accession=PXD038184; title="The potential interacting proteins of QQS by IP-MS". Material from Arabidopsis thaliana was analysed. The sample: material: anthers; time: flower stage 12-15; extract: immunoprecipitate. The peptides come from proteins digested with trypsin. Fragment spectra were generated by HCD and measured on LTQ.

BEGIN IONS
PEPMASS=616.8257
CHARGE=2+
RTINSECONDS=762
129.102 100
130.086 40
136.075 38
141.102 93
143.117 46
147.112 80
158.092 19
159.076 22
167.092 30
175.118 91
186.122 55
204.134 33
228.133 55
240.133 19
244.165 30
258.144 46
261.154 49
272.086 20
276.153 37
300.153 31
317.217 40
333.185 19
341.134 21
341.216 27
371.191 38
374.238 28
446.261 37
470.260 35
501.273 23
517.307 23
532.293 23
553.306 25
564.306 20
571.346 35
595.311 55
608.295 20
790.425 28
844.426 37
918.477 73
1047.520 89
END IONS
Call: (cam)-KEQC(cam)LALGTR 0.75; K(cam)EQC(cam)LALGTR 0.10
Identified fragments (best match): {"y1": 175.118, "y9": 1047.520, "y8": 918.477, "b1": 186.122, "y7": 790.425, "y5": 517.307, "y1-NH3": 158.092, "y3": 333.185}